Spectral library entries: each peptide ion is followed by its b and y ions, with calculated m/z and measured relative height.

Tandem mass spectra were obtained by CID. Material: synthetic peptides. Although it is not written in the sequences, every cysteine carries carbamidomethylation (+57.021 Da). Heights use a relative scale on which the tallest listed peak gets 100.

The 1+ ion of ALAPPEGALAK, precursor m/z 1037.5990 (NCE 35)
402.2711 / 1 <y4> | 459.2926 / 8 <y5> | 636.3351 / 15 <b7> | 685.3879 / 7 <y7> | 707.3723 / 14 <b8> | 782.4407 / 100 <y8> | 820.4564 / 17 <b9> | 853.4778 / 17 <y9> |
891.4935 / 17 <b10>

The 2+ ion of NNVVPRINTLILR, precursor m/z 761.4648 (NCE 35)
229.0931 / 24 <b2> | 288.2030 / 5 <y2> | 328.1616 / 100 <b3> | 365.2345 / 3 <y6 2+> | 401.2871 / 5 <y3> | 427.2299 / 8 <b4> | 454.2591 / 3 <b8 2+> | 504.7829 / 11 <b9 2+> |
514.3712 / 8 <y4> | 548.3535 / 41 <y9 2+> | 561.3250 / 8 <b10 2+> | 597.8877 / 19 <y10 2+> | 615.4188 / 11 <y5> | 617.8669 / 11 <b11 2+> | 647.4219 / 24 <y11 2+> | 674.4090 / 3 <b12 2+> |
680.3839 / 19 <b6> | 704.4434 / 22 <y12 2+> | 729.4617 / 38 <y6> | 793.4679 / 8 <b7> | 842.5458 / 32 <y7> | 907.5108 / 16 <b8> | 1008.5585 / 16 <b9> | 1095.6997 / 19 <y9> |
1121.6426 / 46 <b10> | 1194.7681 / 3 <y10> | 1234.7267 / 51 <b11> | 1347.8107 / 86 <b12>

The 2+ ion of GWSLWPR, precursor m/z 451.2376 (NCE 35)
175.1190 / 3 <y1> | 244.1080 / 55 <b2> | 272.1717 / 42 <y2> | 331.1401 / 16 <b3> | 422.7269 / 3 <y6 2+> | 444.2242 / 10 <b4> | 458.2510 / 58 <y3> | 571.3351 / 23 <y4> |
630.3035 / 26 <b5> | 658.3671 / 100 <y5>

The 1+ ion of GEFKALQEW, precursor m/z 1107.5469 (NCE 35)
334.1397 / 1 <y2> | 462.2347 / 10 <b4> | 533.2719 / 26 <b5> | 575.2824 / 4 <y4> | 646.3559 / 66 <b6> | 774.4145 / 76 <y6> | 903.4570 / 100 <b8> | 921.4828 / 66 <y7>

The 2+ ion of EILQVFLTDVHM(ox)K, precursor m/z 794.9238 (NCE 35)
243.1339 / 4 <b2> | 294.1482 / 9 <y2> | 356.2180 / 3 <b3> | 431.2071 / 14 <y3> | 484.2766 / 8 <b4> | 503.7549 / 2 <y8 2+> | 530.2755 / 24 <y4> | 553.2892 / 2 <y9 2+> |
583.3450 / 18 <b5> | 617.3184 / 13 <y10 2+> | 645.3025 / 28 <y5> | 673.8605 / 38 <y11 2+> | 721.8710 / 1 <b12 2+> | 730.4134 / 16 <b6> | 746.3502 / 44 <y6> | 843.4974 / 13 <b7> |
859.4342 / 37 <y7> | 944.5452 / 9 <b8> | 1006.5026 / 100 <y8> | 1059.5721 / 10 <b9> | 1105.5710 / 38 <y9> | 1158.6405 / 7 <b10> | 1233.6296 / 13 <y10> | 1295.6995 / 13 <b11> |
1346.7137 / 4 <y11> | 1442.7349 / 4 <b12>

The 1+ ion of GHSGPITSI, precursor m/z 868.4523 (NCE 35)
282.1197 / 6 <b3> | 320.1816 / 9 <y3> | 339.1411 / 5 <b4> | 433.2657 / 1 <y4> | 436.1939 / 3 <b5> | 530.3184 / 49 <y5> | 549.2780 / 76 <b6> | 587.3399 / 68 <y6> |
650.3256 / 100 <b7> | 674.3719 / 88 <y7> | 737.3577 / 97 <b8> | 811.4308 / 8 <y8>

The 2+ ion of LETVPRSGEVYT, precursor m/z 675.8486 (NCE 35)
243.1339 / 9 <b2> | 283.1288 / 12 <y2> | 344.1816 / 8 <b3> | 443.2500 / 7 <b4> | 454.7273 / 4 <y8 2+> | 485.2536 / 2 <b9 2+> | 504.2614 / 3 <y9 2+> | 534.7878 / 9 <b10 2+> |
540.3028 / 1 <b5> | 554.7853 / 9 <y10 2+> | 568.2613 / 6 <y5> | 616.3195 / 64 <b11 2+> | 619.3066 / 28 <y11 2+> | 655.2933 / 19 <y6> | 696.4039 / 4 <b6> | 783.4359 / 5 <b7> |
811.3945 / 4 <y7> | 840.4574 / 4 <b8> | 908.4472 / 100 <y8> | 969.5000 / 11 <b9> | 1007.5156 / 9 <y9> | 1068.5684 / 40 <b10> | 1108.5634 / 20 <y10> | 1231.6317 / 2 <b11>

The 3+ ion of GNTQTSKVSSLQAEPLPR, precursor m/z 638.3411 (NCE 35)
241.6579 / 3 <y4 2+> | 272.1717 / 15 <y2> | 273.1194 / 3 <b3> | 385.2558 / 3 <y3> | 401.1779 / 1 <b4> | 405.7271 / 8 <y7 2+> | 452.2302 / 1 <b9 2+> | 462.2691 / 6 <y8 2+> |
482.3085 / 100 <y4> | 495.7462 / 1 <b10 2+> | 502.2256 / 2 <b5> | 505.7851 / 4 <y9 2+> | 549.3011 / 4 <y10 2+> | 552.2882 / 16 <b11 2+> | 589.2576 / 3 <b6> | 598.8353 / 13 <y11 2+> |
611.3511 / 53 <y5> | 616.3175 / 64 <b12 2+> | 651.8361 / 21 <b13 2+> | 662.8828 / 2 <y12 2+> | 682.3882 / 64 <y6> | 706.3988 / 6 <y13 2+> | 716.3574 / 82 <b14 2+> | 717.3526 / 15 <b7> |
756.9227 / 9 <y14 2+> | 764.8837 / 3 <b15 2+> | 810.4468 / 32 <y7> | 816.4210 / 6 <b8> | 820.9520 / 23 <y15 2+> | 869.9521 / 2 <b17 2+> | 871.4758 / 4 <y16 2+> | 903.4531 / 7 <b9> |
923.5309 / 2 <y8> | 990.4850 / 4 <b10> | 1010.5629 / 1 <y9> | 1103.5691 / 7 <b11>

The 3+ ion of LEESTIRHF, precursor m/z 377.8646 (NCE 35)
166.0863 / 6 <y1> | 243.1339 / 26 <b2> | 303.1452 / 3 <y2> | 372.1765 / 19 <b3> | 445.2299 / 100 <y7 2+> | 459.2463 / 3 <y3> | 483.7538 / 8 <b8 2+> | 509.7513 / 89 <y8 2+> |
572.3303 / 1 <y4>

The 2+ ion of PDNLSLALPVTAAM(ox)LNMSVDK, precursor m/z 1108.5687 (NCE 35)
327.1299 / 3 <b3> | 440.2140 / 5 <b4> | 448.2402 / 2 <y4> | 527.2460 / 2 <b5> | 548.2623 / 1 <y10 2+> | 579.2807 / 3 <y5> | 598.7861 / 2 <y11 2+> | 640.3301 / 5 <b6> |
648.3203 / 2 <y12 2+> | 693.3236 / 11 <y6> | 696.8467 / 2 <y13 2+> | 711.3672 / 9 <b7> | 753.3887 / 2 <y14 2+> | 788.9073 / 1 <y15 2+> | 806.4077 / 16 <y7> | 824.4512 / 21 <b8> |
845.4493 / 1 <y16 2+> | 888.9653 / 10 <y17 2+> | 921.5040 / 2 <b9> | 945.5074 / 3 <y18 2+> | 953.4431 / 5 <y8> | 1002.5289 / 78 <y19 2+> | 1020.5724 / 7 <b10> | 1024.4802 / 10 <y9> |
1060.0424 / 2 <y20 2+> | 1095.5173 / 5 <y10> | 1192.6572 / 4 <b12> | 1196.5649 / 9 <y11> | 1263.6943 / 2 <b13> | 1295.6334 / 4 <y12> | 1392.6862 / 100 <y13> | 1410.7297 / 4 <b14> |
1505.7703 / 17 <y14> | 1576.8074 / 14 <y15> | 1689.8914 / 4 <y16> | 1776.9235 / 4 <y17> | 1855.9292 / 1 <b18>

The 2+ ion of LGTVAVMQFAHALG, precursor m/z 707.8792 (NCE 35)
371.2289 / 1 <b4> | 397.2194 / 6 <y4> | 442.2660 / 2 <b5> | 468.2565 / 3 <y5> | 541.3344 / 4 <b6> | 572.3026 / 2 <y11 2+> | 578.3026 / 9 <b11 2+> | 613.8212 / 100 <b12 2+> |
615.3250 / 10 <y6> | 622.8264 / 1 <y12 2+> | 670.3632 / 34 <b13 2+> | 672.3749 / 5 <b7> | 743.3835 / 5 <y7> | 800.4335 / 3 <b8> | 874.4240 / 14 <y8> | 947.5019 / 2 <b9> |
973.4924 / 10 <y9> | 1018.5390 / 5 <b10> | 1044.5295 / 8 <y10> | 1155.5979 / 2 <b11> | 1226.6350 / 11 <b12>

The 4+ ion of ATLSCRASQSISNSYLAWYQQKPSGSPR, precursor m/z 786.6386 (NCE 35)
300.6586 / 1 <y6 2+> | 428.7354 / 1 <y8 2+> | 488.2375 / 4 <b9 2+> | 492.7647 / 2 <y9 2+> | 503.2572 / 1 <y5> | 506.6002 / 1 <y13 3+> | 531.7535 / 6 <b10 2+> | 533.2388 / 2 <b5> |
560.9546 / 3 <y14 3+> | 574.2964 / 18 <y10 2+> | 588.2955 / 9 <b11 2+> | 589.9653 / 1 <y15 3+> | 600.3100 / 13 <y6> | 627.9796 / 2 <y16 3+> | 631.8115 / 7 <b12 2+> | 656.9903 / 5 <y17 3+> |
667.3360 / 20 <y11 2+> | 689.3399 / 3 <b6> | 694.6849 / 2 <y18 3+> | 702.8546 / 29 <y12 2+> | 723.6956 / 15 <y19 3+> | 728.4050 / 2 <y7> | 732.3490 / 14 <b14 2+> | 759.3966 / 45 <y13 2+> |
760.3770 / 19 <b7> | 766.3818 / 5 <y20 3+> | 813.8807 / 4 <b15 2+> | 840.9283 / 30 <y14 2+> | 847.4091 / 4 <b8> | 848.7482 / 7 <b22 3+> | 856.4636 / 2 <y8> | 870.4227 / 3 <b16 2+> |
871.1052 / 8 <y23 3+> | 881.0991 / 1 <b23 3+> | 884.4443 / 21 <y15 2+> | 905.9412 / 10 <b17 2+> | 910.1098 / 2 <b24 3+> | 924.4488 / 6 <y24 3+> | 941.4658 / 24 <y16 2+> | 953.4595 / 30 <y25 3+> |
958.1276 / 2 <b26 3+> | 975.4677 / 8 <b9> | 984.9818 / 100 <y17 2+> | 991.1542 / 29 <y26 3+> | 998.9809 / 3 <b18 2+> | 1041.5238 / 6 <y18 2+> | 1062.4996 / 4 <b10> | 1080.5126 / 2 <b19 2+> |
1085.0398 / 10 <y19 2+> | 1144.5419 / 2 <b20 2+> | 1149.0691 / 2 <y20 2+> | 1175.5837 / 4 <b11> | 1208.5712 / 3 <b21 2+>

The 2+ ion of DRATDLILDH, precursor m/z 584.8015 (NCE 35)
271.1037 / 22 <y2> | 272.1353 / 4 <b2> | 384.1878 / 22 <y3> | 444.2201 / 5 <b4> | 497.2718 / 7 <y4> | 507.2667 / 2 <b9 2+> | 527.2880 / 93 <y9 2+> | 559.2471 / 40 <b5> |
610.3559 / 28 <y5> | 672.3311 / 21 <b6> | 725.3828 / 2 <y6> | 785.4152 / 46 <b7> | 826.4305 / 2 <y7> | 897.4677 / 5 <y8> | 898.4993 / 60 <b8> | 1013.5262 / 100 <b9>